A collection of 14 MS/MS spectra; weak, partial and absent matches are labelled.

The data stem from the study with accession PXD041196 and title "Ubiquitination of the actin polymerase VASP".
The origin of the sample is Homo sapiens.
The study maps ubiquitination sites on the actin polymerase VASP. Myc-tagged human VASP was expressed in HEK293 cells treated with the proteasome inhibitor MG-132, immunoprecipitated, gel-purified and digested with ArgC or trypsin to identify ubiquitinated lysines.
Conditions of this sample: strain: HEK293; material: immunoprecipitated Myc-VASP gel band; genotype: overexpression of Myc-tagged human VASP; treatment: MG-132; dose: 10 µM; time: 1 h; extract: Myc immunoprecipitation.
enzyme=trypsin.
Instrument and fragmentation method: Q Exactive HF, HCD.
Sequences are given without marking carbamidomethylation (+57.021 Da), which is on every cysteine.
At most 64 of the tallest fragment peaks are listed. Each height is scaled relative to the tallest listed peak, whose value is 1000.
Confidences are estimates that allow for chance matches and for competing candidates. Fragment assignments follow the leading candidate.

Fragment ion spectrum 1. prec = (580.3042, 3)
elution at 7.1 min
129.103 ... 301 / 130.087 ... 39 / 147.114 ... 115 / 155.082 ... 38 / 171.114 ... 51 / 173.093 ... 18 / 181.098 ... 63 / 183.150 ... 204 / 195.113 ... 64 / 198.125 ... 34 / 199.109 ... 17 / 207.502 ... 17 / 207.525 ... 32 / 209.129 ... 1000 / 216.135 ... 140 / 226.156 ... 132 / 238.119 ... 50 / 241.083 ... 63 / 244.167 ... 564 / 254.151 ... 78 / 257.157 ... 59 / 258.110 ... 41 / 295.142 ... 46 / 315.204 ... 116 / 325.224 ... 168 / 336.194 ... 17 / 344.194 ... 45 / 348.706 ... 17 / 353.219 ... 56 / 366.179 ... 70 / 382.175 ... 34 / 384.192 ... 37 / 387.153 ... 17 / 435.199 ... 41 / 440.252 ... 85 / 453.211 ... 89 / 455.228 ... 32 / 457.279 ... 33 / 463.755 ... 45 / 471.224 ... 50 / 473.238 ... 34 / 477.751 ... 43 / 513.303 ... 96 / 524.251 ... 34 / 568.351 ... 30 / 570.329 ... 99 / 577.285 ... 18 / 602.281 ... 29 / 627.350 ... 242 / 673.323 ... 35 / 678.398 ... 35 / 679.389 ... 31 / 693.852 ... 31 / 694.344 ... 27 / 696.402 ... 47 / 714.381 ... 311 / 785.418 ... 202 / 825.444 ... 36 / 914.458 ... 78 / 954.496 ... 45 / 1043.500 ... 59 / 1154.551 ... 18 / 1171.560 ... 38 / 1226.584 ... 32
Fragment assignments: nothing assigned
Top hit: no peptide assigned

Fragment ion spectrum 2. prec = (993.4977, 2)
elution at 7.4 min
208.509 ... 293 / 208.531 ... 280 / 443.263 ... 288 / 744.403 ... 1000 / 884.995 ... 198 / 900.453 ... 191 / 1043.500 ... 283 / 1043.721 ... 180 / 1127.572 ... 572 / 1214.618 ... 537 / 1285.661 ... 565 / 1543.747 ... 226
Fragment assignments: 744.403 -> y7, 1285.661 -> y14, 1214.618 -> y13, 443.263 -> b4, 1543.747 -> y16, 900.453 -> y18 2+
Top hit: VSKQEEASGGPTAPKAESGR, probability 0.90

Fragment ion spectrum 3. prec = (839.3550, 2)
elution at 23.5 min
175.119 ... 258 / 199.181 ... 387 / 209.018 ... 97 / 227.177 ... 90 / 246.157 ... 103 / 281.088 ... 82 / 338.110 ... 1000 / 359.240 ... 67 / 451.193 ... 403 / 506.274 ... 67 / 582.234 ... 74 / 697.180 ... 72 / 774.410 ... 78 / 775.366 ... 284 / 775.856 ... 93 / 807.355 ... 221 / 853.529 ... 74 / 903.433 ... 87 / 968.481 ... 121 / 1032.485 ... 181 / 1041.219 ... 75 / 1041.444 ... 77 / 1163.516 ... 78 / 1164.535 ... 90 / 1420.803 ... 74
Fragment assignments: nothing assigned
Top hit: not identified

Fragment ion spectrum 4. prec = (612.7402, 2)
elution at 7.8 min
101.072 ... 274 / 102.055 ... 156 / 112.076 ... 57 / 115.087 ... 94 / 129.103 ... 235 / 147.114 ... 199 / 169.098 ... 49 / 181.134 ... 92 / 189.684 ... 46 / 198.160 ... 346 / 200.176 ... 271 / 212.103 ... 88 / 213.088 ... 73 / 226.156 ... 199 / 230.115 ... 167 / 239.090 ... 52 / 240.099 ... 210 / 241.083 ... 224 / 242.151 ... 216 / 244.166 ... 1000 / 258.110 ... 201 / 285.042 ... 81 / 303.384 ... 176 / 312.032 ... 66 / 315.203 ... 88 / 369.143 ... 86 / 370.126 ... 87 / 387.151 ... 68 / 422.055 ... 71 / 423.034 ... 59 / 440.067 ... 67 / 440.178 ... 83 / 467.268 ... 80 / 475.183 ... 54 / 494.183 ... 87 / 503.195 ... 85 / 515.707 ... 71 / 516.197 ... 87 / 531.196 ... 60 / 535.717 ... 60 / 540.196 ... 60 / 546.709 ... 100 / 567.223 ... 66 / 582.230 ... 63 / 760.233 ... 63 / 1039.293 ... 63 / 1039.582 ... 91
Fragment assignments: nothing assigned
Top hit: unknown

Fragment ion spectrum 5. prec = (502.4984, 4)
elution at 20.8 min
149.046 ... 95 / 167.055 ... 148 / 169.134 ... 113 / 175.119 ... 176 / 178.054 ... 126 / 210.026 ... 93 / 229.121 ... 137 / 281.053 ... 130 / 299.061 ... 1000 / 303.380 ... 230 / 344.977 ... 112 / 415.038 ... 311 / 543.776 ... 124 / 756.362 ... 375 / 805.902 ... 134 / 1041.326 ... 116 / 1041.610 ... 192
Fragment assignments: 756.362 -> y11 2+, 175.119 -> y1, 229.121 -> b2, 805.902 -> y12 2+, 543.776 -> y8 2+
Top hit: LDAPVDYFYRPETQHR, probability 0.90

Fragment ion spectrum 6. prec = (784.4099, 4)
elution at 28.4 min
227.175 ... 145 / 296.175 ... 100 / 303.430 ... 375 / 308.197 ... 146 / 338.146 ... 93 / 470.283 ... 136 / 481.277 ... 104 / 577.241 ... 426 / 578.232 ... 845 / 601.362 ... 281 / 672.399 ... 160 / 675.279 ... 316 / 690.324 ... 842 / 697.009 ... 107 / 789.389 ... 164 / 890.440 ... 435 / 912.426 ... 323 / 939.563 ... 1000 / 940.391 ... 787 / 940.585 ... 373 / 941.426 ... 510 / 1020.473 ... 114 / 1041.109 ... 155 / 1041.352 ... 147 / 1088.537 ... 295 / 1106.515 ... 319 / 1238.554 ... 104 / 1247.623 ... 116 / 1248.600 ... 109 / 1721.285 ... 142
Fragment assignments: nothing assigned
Top hit: no peptide assigned

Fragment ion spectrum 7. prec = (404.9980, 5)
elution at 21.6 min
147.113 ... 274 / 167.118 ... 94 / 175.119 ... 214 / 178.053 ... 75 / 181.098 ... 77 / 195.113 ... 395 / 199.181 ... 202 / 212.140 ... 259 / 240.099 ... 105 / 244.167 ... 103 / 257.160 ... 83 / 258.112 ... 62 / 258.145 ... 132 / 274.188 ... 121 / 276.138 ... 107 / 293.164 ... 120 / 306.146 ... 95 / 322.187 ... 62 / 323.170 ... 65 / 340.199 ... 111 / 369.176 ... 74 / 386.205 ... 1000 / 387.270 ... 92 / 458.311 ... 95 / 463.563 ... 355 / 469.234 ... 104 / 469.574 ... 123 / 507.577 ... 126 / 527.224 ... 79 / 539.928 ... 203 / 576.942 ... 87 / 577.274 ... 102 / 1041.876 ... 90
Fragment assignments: nothing assigned
Top hit: no confident match

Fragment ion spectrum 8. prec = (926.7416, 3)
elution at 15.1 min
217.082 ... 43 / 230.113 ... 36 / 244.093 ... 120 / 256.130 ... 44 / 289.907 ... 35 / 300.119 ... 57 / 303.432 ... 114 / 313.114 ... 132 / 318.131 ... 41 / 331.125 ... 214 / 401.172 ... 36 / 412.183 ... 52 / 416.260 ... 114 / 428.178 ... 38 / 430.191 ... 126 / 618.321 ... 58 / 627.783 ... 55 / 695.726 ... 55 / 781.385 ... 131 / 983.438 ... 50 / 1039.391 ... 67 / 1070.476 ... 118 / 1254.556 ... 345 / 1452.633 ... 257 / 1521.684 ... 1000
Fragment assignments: nothing assigned
Top hit: not identified

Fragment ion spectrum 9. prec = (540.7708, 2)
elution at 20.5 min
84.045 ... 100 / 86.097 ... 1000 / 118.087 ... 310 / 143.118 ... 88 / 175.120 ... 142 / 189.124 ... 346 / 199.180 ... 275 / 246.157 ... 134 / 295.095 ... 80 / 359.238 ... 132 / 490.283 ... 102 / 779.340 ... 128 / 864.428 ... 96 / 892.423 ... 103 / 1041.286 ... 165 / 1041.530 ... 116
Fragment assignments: 86.097 -> Imm-L/I, 189.124 -> y2, 118.087 -> y1, 779.340 -> b7, 892.423 -> b8
Top hit: TDFRDGSIAV, probability 0.70

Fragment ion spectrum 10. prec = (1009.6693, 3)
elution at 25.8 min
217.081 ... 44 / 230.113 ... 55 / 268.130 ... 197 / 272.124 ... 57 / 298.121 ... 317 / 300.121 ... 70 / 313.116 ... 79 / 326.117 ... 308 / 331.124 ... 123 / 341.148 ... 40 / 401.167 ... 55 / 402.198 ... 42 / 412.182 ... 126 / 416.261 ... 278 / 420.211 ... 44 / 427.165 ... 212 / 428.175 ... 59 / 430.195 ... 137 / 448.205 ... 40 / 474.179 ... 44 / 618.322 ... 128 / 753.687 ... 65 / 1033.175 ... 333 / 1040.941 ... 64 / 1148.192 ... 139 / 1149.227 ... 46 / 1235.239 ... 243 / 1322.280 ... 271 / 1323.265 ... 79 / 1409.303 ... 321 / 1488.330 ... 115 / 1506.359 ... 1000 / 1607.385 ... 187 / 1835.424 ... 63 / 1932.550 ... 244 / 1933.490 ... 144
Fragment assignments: nothing assigned
Top hit: no confident match

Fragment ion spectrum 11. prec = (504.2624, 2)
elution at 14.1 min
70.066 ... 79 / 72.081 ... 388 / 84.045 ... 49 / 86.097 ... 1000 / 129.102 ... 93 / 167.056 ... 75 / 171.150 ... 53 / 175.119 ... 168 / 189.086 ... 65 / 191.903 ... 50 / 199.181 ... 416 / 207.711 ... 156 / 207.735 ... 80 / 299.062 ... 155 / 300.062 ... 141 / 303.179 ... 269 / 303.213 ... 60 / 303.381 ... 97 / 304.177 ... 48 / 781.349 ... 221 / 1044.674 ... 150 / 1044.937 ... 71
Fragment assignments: nothing assigned
Top hit: not identified

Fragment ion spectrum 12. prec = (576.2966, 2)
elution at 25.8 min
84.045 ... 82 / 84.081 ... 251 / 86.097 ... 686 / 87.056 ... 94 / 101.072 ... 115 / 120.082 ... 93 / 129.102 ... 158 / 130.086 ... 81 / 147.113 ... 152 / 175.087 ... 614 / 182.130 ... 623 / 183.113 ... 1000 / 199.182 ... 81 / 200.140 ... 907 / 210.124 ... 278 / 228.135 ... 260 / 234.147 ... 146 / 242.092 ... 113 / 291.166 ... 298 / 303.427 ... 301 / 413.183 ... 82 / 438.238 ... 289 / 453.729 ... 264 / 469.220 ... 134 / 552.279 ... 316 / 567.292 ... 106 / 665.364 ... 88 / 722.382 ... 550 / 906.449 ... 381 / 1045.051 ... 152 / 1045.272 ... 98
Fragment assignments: nothing assigned
Top hit: not identified

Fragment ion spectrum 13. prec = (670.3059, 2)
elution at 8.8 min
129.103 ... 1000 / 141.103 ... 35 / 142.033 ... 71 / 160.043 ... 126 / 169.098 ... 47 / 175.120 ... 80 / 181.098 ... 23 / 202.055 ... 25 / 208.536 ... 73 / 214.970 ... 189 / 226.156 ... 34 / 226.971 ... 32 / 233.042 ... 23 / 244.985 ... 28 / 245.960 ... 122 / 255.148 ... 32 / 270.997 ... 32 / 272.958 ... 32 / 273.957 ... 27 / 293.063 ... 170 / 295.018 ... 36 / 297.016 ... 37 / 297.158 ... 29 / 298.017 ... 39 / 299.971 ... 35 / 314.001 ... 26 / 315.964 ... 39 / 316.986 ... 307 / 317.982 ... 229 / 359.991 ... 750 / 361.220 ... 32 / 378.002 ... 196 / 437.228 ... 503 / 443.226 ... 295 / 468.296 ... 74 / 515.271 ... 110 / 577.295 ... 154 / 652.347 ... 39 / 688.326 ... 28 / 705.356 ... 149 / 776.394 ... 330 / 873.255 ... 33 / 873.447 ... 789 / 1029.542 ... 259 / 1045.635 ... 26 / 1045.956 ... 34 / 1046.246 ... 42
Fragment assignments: nothing assigned
Top hit: unassigned

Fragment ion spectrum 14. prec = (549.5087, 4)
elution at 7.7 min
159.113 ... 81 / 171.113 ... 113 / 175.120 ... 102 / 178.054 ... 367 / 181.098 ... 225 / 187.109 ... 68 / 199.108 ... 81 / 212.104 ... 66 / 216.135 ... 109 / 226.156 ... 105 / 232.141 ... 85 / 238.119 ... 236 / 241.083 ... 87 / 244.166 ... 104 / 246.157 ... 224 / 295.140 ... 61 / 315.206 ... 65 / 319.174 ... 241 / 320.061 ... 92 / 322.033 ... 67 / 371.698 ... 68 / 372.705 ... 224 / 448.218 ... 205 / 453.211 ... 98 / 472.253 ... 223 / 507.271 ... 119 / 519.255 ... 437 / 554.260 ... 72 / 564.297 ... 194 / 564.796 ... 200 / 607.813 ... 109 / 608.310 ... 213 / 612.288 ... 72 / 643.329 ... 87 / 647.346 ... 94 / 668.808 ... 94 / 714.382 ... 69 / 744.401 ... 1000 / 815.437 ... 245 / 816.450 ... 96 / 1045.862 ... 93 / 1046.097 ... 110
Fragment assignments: nothing assigned
Top hit: none found